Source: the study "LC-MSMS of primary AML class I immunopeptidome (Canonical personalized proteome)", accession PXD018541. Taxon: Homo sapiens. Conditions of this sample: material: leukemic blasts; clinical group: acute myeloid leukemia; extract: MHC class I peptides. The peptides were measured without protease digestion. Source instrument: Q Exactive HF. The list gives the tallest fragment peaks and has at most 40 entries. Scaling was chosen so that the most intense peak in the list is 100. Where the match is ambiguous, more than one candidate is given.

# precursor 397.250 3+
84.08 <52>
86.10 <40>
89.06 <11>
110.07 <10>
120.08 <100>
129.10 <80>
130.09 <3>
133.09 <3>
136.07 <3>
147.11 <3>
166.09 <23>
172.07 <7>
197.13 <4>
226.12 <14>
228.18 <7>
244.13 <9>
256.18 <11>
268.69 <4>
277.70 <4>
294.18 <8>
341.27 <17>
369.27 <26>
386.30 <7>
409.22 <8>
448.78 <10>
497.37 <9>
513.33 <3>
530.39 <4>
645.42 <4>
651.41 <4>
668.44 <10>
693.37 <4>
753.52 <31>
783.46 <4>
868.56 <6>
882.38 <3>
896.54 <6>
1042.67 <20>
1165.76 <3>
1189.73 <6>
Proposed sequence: RVIKGNIDKF
Reliability: secure
Mods: none; Molecular formula: C54H92N16O14; Share of listed intensity explained: 62%; Bond coverage: 8 of 9; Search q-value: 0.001; Source protein: H(+)/Cl(-) exchange transporter 7 (CLCN7, P51798); Location: 157-166; Species: Homo sapiens; Stretches of unproven order: R1-V2
Peak annotations: b2-NH3(2+) 120.08, Imm-K-NH3 84.08, Imm-L/I 86.10, b3 369.27, y1 166.09, a3 341.27, b2 256.18, b6 668.44, b8(2+) 448.78, int DK 244.13, b4 497.37, y3 409.22, y2 294.18, a2 228.18, prec 1189.73, b8 896.54, a8 868.56, b6-NH3 651.41, y6 693.37, b5(2+) 277.70, b5-H2O(2+) 268.69